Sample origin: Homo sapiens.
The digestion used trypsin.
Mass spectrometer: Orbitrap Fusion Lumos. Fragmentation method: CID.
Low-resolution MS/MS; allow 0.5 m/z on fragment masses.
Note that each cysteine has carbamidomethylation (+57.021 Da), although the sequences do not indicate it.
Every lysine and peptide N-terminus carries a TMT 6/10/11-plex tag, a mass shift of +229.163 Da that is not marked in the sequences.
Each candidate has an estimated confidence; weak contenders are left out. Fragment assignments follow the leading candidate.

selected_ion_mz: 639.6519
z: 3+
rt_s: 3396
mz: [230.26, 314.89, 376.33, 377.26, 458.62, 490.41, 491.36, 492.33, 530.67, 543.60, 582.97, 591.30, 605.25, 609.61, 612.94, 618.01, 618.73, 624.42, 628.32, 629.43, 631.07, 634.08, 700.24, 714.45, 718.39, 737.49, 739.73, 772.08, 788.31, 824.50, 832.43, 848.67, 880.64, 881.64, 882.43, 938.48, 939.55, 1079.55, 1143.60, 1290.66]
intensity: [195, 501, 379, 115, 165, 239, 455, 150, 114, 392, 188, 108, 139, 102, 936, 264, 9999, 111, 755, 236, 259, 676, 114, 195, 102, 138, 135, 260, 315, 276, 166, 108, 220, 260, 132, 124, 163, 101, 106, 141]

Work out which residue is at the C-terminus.
Lysine, K.

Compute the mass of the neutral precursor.
Subtract 1.00728 from the m/z and multiply the result by 3: 1915.934 Da.

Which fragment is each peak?
y3 628.32
y3^2+ 314.89
y2 491.36
b7^2+ 543.60
y1 376.33
y11^2+ 788.31
b5 824.50
y6^2+ 490.41
y3 M+1 629.43
y2 M+1 492.33
b6 938.48
y1 M+1 377.26

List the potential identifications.
  IACYSNM[Oxidation]GFHDK 99%

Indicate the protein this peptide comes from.
Zinc finger CCCH domain-containing protein 7A (ZC3H7A, Q8IWR0), residues 96 to 107.

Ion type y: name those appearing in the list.
y1, y2, y3, y6 and y11.

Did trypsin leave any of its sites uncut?
Missed sites: 0.

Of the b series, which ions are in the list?
b5, b6 and b7.